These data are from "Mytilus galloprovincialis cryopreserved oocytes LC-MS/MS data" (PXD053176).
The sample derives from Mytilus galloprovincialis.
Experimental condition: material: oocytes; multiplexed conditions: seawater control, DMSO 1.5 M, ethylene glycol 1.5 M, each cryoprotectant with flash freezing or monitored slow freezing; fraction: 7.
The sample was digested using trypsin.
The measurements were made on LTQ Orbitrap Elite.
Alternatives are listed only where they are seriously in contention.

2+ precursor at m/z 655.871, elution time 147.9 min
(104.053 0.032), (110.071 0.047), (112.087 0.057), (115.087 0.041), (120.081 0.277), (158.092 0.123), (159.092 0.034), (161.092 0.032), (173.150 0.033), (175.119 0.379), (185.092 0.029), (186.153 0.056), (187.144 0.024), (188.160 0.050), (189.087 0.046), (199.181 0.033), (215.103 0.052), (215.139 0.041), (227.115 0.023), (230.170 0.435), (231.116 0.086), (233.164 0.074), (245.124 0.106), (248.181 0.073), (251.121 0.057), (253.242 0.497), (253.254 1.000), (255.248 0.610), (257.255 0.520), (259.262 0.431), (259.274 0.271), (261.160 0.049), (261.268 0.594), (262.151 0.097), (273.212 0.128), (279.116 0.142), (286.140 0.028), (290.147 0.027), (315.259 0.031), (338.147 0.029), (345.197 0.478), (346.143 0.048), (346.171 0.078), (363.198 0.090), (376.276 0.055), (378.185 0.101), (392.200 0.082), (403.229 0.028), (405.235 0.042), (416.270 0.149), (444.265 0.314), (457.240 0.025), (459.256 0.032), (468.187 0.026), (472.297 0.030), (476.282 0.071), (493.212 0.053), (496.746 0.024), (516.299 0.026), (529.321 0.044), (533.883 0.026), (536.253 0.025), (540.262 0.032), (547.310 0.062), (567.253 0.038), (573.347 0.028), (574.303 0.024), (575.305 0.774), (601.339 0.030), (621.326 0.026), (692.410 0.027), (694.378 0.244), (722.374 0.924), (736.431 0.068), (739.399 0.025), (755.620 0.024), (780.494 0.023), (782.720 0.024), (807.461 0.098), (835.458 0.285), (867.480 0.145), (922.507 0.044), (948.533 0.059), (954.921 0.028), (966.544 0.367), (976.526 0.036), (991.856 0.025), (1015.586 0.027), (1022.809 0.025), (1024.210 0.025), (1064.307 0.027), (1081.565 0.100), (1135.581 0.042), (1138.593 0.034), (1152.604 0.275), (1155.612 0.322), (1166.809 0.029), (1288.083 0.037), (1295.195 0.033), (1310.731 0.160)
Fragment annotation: y1+ 175.12 | y2+ 262.15 | y3+ 363.20 | y4+ 476.28 | y6+ 736.43 | y7+ 867.48 | y8+ 966.54 | b1+ 345.20 | b2+ 444.27 | b3+ 575.31 | b4+ 722.37 | b5+ 835.46 | b6+ 948.53 | y1-NH3+ 158.09 | y2-NH3+ 245.12 | y3-NH3+ 346.17 | y4-NH3+ 459.26 | a2+ 416.27 | a3+ 547.31 | a4+ 694.38 | a5+ 807.46 | precursor+ 1310.73 | internal VMF 378.19 | internal MFI 392.20 | M immonium 104.05 | R-NH3 immonium 112.09 | F immonium 120.08 | intact tag 230.17
Peptide matches:
#1 [+229.1629]-DVMFILTSR [99%]
Mods: a TMT 6/10/11-plex tag on the N-terminus
Chemical formula: C56[13C]4H100N13[15N]O16S
Theoretical neutral mass: 1309.7267 Da
Share of listed intensity explained: 46%
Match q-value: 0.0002
Protein: DNA damage-binding protein 1 (MGAL_10B061442, A0A8B6G855)
Position in protein: 75-83
Species: Mytilus galloprovincialis
Order not fixed by the main ion series: none